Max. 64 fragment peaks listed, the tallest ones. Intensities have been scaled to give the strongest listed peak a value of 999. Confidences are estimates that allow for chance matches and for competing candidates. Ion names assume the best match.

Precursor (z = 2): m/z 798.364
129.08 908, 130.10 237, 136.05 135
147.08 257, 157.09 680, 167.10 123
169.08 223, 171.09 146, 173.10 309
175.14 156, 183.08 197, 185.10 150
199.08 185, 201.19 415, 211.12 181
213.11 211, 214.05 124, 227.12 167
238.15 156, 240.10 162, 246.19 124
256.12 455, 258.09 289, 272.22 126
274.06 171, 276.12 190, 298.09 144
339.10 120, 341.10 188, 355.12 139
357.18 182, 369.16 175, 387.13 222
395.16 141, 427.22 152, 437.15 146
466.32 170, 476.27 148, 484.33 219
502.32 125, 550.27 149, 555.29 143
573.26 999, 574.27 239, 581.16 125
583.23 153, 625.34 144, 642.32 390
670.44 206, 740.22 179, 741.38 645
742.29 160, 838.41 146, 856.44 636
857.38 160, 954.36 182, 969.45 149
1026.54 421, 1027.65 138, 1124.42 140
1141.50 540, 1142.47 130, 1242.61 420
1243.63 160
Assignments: none
Candidates, best first: no reliable match

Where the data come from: The sample analysed here came from Mus musculus. Which instrument? Orbitrap Fusion Lumos. MS2 resolution: low (0.5 m/z tolerance).